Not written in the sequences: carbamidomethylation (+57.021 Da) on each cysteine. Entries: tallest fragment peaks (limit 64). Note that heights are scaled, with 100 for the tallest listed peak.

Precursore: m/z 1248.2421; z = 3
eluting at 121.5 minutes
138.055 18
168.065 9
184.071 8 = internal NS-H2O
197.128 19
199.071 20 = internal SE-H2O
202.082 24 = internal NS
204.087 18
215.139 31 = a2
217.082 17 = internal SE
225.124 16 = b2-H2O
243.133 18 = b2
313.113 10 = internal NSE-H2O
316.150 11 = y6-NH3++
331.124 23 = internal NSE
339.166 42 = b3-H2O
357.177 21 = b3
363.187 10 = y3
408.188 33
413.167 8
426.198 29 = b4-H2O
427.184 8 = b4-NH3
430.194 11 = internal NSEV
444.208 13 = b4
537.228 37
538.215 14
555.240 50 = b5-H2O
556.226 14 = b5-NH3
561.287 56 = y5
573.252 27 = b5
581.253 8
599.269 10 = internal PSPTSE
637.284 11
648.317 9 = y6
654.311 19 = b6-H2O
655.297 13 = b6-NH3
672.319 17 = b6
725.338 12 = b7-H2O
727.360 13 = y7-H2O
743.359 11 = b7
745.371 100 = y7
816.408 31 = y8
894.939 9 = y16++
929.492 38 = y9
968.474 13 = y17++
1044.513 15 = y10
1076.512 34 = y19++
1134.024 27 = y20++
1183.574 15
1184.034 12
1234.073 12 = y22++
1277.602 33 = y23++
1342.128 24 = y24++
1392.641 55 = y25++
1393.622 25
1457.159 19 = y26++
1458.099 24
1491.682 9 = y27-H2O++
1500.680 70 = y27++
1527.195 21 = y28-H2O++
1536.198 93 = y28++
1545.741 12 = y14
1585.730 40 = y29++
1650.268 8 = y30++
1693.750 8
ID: ELNSEVASETESTVDSEFSRPQFEDLAPSPTSEK (99%)
Modifications: none | Formula: C158H244N40O65 | Calculated monoisotopic mass: 3741.7017 Da | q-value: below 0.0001 | From protein: Dystrobrevin alpha (Dtna, Q9D2N4) | Protein positions: 638-671 | Residues whose order the peaks leave open: E1-L2, T13-V14, S16-E17, S19-R20, P21-E24, P30-T31, S32-K34

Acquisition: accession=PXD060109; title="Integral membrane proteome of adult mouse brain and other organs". Sample source (organism): Mus musculus. Experimental condition: genotype: wild type; material: bladder; extract: integral membrane fraction (carbonate-extracted); time: adult. Protein digestion was performed with trypsin.